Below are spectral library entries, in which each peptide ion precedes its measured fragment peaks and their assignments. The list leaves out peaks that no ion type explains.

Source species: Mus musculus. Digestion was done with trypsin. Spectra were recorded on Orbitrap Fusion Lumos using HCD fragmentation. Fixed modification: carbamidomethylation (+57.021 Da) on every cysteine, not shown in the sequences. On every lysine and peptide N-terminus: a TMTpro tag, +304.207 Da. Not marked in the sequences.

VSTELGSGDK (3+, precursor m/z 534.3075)
102.0551	15	immonium E
117.0659	5	GS-CO internal
145.0609	12	GS internal
171.1127	3	LG internal
203.1028	4	TE-CO internal
213.0872	6	TE-H2O internal
231.0977	5	TE internal
260.0882	4	SGD internal
283.6775	3	y2²⁺
305.2145	17	whole tag
375.2092	11	y5-H2O²⁺
376.2879	6	a1
404.2830	25	b1
451.3203	93	y1
473.3047	5	b2-H2O
491.3150	14	b2
548.3362	4	y2-H2O
566.3475	28	y2
574.3525	22	b3-H2O
592.3636	20	b3
623.3690	36	y3
703.3964	9	b4-H2O
710.4011	13	y4
721.4060	100	b4
749.4128	10	y5-H2O
767.4229	20	y5
806.4966	3	a5
834.4915	10	b5
ID confidence: confident, 99%

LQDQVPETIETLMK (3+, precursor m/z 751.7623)
101.0708	3	immonium Q
102.0549	4	immonium E
187.1440	10	TI-CO internal
199.1075	4	PE-CO internal
215.1386	5	TI internal
227.1021	17	PE internal
305.2147	10	whole tag
310.1400	33	PET-H2O internal
326.1703	4	VPE internal
328.1501	20	PET internal
418.2979	12	b1
441.2352	4	PETI internal
451.3196	55	y1
546.3576	9	b2
570.2774	6	PETIE internal
582.3601	63	y2
661.3848	15	b3
695.4461	9	y3
788.4378	5	y11-NH3²⁺
789.4427	52	b4
796.4908	12	y4
860.5143	13	a5
888.5108	100	b5
907.5289	6	y5-H2O
925.5347	8	y5
1114.6050	10	b7
1215.6426	5	b8
ID confidence: confident, 99%

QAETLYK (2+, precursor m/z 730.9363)
136.0756	10	immonium Y
305.2153	47	whole tag
433.2724	50	b1
451.3199	100	y1
504.3124	15	b2
614.3821	99	y2
633.3517	39	b3
727.4672	20	y3
734.4004	40	b4
828.5159	35	y4
847.4865	50	b5
1010.5471	31	b6
1028.5938	29	y6
ID confidence: confident, 99%

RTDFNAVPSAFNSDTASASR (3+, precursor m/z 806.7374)
120.0807	8	immonium F
175.1193	14	y1
185.0926	11	PS internal
238.1197	9	PSA-H2O internal
256.1300	8	PSA internal
305.2144	16	whole tag
333.1893	7	y3
339.1988	26	b3²⁺
469.7556	20	b5²⁺
505.2729	77	b6²⁺
554.8097	37	b7²⁺
592.3073	44	y6
707.3333	8	y7
794.3580	15	y8
812.9224	8	b12²⁺
908.4083	23	y9
981.5405	26	a6
1009.5444	37	b6
1055.4780	21	y10
1080.6204	31	a7
1108.6100	23	b7
1126.5103	12	y11
1213.5435	16	y12
1310.6000	100	y13
ID confidence: confident, 99%

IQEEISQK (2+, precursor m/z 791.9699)
305.2148	70	whole tag
390.3034	45	a1
418.2992	95	b1
451.3206	83	y1
546.3577	32	b2
579.3783	25	y2
666.4112	81	y3
675.4000	39	b3
776.4479	16	a4
779.4979	29	y4
804.4437	100	b4
889.5337	20	a5
908.5370	20	y5
917.5289	57	b5
986.5416	8	b6-H2O
1004.5587	30	b6
1037.5869	18	y6
1132.6207	17	b7
1147.6322	8	y7-H2O
1148.6145	10	y7-NH3
1165.6396	27	y7
ID confidence: confident, 99%

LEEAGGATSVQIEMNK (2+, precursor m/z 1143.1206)
305.2145	68	whole tag
390.3046	48	a1
418.2990	100	b1
451.3208	84	y1
547.3405	25	b2
565.3609	39	y2
676.3849	63	b3
696.4020	56	y3
747.4188	45	b4
825.4453	45	y4
861.4648	35	b6
862.4709	37	b6 M+1
932.5001	48	b7
1066.5848	50	y6
1102.5712	37	b9-H2O
1347.7126	35	b11
ID confidence: confident, 99%